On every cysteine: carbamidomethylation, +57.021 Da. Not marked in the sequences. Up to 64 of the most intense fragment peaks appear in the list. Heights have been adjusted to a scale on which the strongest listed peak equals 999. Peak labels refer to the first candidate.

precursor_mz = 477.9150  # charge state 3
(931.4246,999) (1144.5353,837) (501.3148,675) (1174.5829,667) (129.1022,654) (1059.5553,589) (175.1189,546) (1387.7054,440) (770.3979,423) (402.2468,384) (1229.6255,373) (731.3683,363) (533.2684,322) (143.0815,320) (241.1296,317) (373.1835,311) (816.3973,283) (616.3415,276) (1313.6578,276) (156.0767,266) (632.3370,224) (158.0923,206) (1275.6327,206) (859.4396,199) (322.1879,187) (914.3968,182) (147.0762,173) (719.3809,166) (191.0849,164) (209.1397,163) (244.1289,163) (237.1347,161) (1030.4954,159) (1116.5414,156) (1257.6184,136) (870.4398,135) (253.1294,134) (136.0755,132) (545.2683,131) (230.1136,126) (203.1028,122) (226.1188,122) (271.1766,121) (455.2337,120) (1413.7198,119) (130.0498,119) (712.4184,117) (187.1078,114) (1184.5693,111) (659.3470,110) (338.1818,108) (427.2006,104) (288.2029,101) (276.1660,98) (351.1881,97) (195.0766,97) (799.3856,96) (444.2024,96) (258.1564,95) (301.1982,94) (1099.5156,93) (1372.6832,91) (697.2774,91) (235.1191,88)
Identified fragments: [(175.1189, "y1 +R"), (288.2029, "y2 +L"), (402.2468, "y3 +N"), (501.3148, "y4 +V"), (616.3415, "y5 +D"), (731.3683, "y6 +D"), (1059.5553, "y9 +ATR"), (1174.5829, "y10 +D"), (258.1564, "b2 +TR"), (373.1835, "b3 +D"), (545.2683, "b5 +AT"), (351.1881, "b6++ +R"), (816.3973, "b7 +D"), (931.4246, "b8 +D"), (1030.4954, "b9 +V"), (1144.5353, "b10 +N"), (1257.6184, "b11 +L"), (158.0923, "y1-NH3"), (271.1766, "y2-NH3"), (870.4398, "y7-NH3"), (1313.6578, "y11-NH3"), (241.1296, "b2-NH3"), (914.3968, "b8-NH3"), (1116.5414, "a10"), (1229.6255, "a11")]
Putative peptide: TRDATRDDVNLR
Assignment confidence: firm
Chemical formula: C56H98N22O22
Precursor mass error: +0.4 ppm
Matched intensity: 56%
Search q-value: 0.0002
Protein: Eukaryotic translation initiation factor 4E-3 (ife-3, O61955)
Protein positions: 165-176
Organism: Caenorhabditis elegans
Precursor neutral mass: 1430.723 Da
Termini: one end was not made by the enzyme
Stretches of unproven order: T1-R2, A4-T5

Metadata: Organism of origin: Caenorhabditis elegans. Conditions of this sample: strain: syp-4::ha(ie29); gfp::cosa-1(meIs8); genotype: HA-tagged SYP-4, GFP-tagged COSA-1; material: meiotic nuclei from germline; time: young adult (48 hours after L1); medium: peptone-enriched nematode growth medium with E. coli OP50; treatment: bait: anti-HA antibody (SYP-4::HA); extract: anti-HA immunoprecipitation, in-gel digestion. Digestion of the proteins employed chymotrypsin.